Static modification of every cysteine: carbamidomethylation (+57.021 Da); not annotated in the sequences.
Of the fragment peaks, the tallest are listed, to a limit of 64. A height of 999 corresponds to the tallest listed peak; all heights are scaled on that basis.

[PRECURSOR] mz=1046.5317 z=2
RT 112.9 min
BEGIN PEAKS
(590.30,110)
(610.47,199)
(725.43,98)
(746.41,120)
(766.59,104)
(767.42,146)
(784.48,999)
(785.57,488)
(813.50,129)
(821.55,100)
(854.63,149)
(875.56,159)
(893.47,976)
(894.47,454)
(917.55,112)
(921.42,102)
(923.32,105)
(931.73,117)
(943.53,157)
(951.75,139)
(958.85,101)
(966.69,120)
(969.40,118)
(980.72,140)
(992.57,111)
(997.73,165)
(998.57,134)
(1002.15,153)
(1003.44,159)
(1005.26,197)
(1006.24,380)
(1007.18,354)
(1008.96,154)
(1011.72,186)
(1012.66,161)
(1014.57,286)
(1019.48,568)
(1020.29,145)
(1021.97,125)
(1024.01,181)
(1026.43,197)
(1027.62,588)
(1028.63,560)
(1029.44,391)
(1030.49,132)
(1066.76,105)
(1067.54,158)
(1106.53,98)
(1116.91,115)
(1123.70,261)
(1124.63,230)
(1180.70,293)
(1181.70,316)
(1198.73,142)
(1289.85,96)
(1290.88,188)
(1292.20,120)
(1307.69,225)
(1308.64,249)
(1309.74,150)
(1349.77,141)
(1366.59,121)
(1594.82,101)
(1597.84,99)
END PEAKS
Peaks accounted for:
590.30 → y5
784.48 → y7 +PP
1066.76 → y10 +PGK
1594.82 → y15
854.63 → y16(2+) +I
1180.70 → b12
1308.64 → b13 +K
767.42 → y7-NH3
1349.77 → y13-NH3
1123.70 → y11 or b11
785.57 → y7 13C
1309.74 → b13 13C
ID: GN[+0.9840]VLIIDENGPGKPPDDNVK
Confidence: tentative, 40%
Other possibilities: GNVLIIDEN[+0.9840]GPGKPPDDNVK [speculative, 15%]; GNVLIIDENGPGKPPDDNVK selected as M+1 [speculative, 5%]; none of these [tentative, 40%]
Measured neutral mass: 2091.049 Da

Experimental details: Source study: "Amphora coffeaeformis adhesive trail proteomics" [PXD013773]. Organism: Amphora coffeiformis. The study identifies the proteins of the adhesive trails secreted by the gliding fouling diatom Amphora coffeaeformis. Adhesive material was analysed crude or as a gel-filtration-purified high-molecular-weight (HMW) component, either native or deglycosylated with anhydrous HF, by GeLC-MS/MS, with each gel lane cut into slices. Sample details: material: adhesive trail material. Protein digestion was performed with trypsin. Fragmentation mode: CID. Fragments were measured at unit resolution, so match them within 0.5 m/z.